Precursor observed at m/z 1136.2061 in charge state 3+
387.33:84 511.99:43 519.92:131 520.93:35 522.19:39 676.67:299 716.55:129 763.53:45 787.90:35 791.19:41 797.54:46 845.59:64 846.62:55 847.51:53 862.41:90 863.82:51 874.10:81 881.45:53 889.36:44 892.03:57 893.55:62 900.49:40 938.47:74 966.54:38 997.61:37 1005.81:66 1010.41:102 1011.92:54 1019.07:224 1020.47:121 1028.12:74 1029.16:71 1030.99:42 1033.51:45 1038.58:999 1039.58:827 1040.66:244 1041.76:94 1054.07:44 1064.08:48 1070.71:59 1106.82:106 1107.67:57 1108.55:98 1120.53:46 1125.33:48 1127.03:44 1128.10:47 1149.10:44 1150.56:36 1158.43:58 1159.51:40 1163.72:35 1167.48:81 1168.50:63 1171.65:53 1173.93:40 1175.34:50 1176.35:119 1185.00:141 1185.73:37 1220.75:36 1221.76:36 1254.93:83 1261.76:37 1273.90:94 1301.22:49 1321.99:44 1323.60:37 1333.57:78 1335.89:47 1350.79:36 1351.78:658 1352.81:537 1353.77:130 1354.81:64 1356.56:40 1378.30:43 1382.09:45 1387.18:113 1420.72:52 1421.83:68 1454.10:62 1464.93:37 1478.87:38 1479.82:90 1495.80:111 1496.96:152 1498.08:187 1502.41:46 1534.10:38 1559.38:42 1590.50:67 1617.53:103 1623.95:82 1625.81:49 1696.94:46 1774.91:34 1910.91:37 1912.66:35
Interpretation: TYEQIKVDENENC[+57.0215]SSLGSPSEPPQTLDLVR selected as M+1 [50%] or TYEQIKVDEN[+0.9840]ENC[+57.0215]SSLGSPSEPPQTLDLVR [15%] or TYEQ[+0.9840]IKVDENENC[+57.0215]SSLGSPSEPPQTLDLVR [5%]
Assignments (best match):
y9: 1038.58
y9 13C: 1039.58
y12: 1351.78
y12 13C: 1352.81
y12^2: 676.67
b18-18^2: 1019.07
y27-18^2 or y27-17^2: 1498.08
b21^2: 1185.00
y9^2: 519.92
y6: 716.55
b25-18^2: 1387.18
y14: 1495.80
b7: 862.41
y3: 387.33
y11: 1254.93
b13: 1623.95
y10: 1167.48
b18^2: 1028.12
y10 13C: 1168.50
y17^2: 892.03
y13-18: 1420.72
b6: 763.53
b4: 522.19
b16: 1910.91
b10: 1220.75

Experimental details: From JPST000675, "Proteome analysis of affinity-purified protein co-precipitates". Species of origin: Homo sapiens. Digested with trypsin. MS2 resolution: low (0.5 m/z tolerance).